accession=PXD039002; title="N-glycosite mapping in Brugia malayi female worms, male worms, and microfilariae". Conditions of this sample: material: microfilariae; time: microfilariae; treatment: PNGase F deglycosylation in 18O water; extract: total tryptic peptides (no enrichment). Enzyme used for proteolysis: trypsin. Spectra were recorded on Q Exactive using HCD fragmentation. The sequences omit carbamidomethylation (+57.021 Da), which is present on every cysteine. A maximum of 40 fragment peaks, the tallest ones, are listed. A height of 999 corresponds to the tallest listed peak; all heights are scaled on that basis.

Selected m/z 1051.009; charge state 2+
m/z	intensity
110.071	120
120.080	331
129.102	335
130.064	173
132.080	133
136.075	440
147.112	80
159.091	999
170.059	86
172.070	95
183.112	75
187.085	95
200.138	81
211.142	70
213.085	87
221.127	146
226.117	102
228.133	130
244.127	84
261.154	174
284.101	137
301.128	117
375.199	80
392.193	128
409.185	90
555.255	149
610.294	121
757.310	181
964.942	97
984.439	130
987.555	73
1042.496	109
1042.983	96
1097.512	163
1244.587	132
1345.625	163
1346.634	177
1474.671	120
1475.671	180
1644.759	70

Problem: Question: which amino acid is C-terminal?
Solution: K, that is, lysine.

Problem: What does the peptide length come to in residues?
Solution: Peptide length = 18 residues.

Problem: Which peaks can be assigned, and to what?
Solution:
y1 +K	147.112
y2 +N	261.154
y3 +M	392.193
y4 +Y	555.255
y6 +SD	757.310
y8 +NI	984.439
y9 +L	1097.512
y10 +F	1244.587
y11 +T	1345.625
y12 +E	1474.671
y14 +GL	1644.759
y2-NH3	244.127
b6-NH3	610.294
a2	129.102
p-NH3++	1042.496
internal NG	172.070
internal LN-CO	200.138
internal LN	228.133
internal WN	301.128
internal FLN	375.199
immonium F	120.080
immonium Y	136.075
immonium W	159.091
y11 iso1	1346.634
y12 iso1	1475.671

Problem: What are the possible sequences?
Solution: {"GVWNGLETFLNISDYMNK": "very high"}